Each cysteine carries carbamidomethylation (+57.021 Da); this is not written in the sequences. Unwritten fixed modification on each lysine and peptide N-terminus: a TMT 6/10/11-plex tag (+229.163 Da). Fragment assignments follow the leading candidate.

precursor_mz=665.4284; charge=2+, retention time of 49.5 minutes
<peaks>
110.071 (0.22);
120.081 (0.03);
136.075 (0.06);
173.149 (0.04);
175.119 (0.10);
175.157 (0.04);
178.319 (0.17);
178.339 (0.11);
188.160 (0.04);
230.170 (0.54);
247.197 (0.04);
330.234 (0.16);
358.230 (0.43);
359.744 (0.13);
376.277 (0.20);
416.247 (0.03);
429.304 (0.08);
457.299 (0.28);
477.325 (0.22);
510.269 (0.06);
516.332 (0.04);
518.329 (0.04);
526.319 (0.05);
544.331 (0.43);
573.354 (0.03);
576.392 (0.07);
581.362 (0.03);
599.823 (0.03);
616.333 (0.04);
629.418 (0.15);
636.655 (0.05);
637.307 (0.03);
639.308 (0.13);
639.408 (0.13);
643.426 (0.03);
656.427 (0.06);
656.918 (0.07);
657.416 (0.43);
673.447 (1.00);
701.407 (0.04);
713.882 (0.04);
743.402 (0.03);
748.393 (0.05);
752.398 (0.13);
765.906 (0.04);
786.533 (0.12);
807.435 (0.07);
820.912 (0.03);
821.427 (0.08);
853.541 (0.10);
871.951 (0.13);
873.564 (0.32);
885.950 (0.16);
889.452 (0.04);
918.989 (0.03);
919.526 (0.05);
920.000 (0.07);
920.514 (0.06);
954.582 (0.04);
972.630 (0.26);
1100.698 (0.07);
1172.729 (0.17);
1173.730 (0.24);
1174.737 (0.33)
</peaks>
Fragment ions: tag ion = 230.170 | a1 = 330.234 | b1 = 358.230 | y1 = 376.277 | a2 = 429.304 | b2 = 457.299 | y2 = 477.325 | a3 = 516.332 | b3-H2O = 526.319 | b3 = 544.331 | y3 = 576.392 | a4 = 629.418 | b4-H2O = 639.408 | prec-H2O^2 = 656.427 | prec-NH3^2 = 656.918 | b4 = 657.416 | y4 = 673.447 | y5 = 786.533 | b6 = 853.541 | y6 = 873.564 | b7 = 954.582 | y7 = 972.630
Candidate: QVSLPVTK
Estimated confidence: 99%
Modified residues: only the fixed ones | Chemical formula: C55[13C]8H110N12[15N]2O16 | Share of listed intensity explained: 61% | Backbone bonds with an ion: 7 of 7 | Protein match: Disabled homolog 2 (DAB2, P98082) | Neutral mass: 1328.842 Da | Order taken from the database: none
Likely also present: WAETVRPEEVSQEHIETAYR, 4+, precursor 665.59. Ions: y1 = 175.119 | y4 = 510.269 | b3 = 616.333 | y5 = 639.308 | y6 = 752.398 | y7 = 889.452

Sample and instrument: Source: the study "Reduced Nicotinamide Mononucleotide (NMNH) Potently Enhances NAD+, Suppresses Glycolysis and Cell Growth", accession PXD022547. Source organism: Homo sapiens. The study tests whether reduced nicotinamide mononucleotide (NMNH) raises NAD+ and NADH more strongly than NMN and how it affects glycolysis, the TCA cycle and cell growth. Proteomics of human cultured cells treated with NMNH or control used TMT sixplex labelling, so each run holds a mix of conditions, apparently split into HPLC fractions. Recorded for this sample: material: cultured cells. The proteins underwent trypsin digestion. Acquisition: HCD on Orbitrap Fusion Lumos.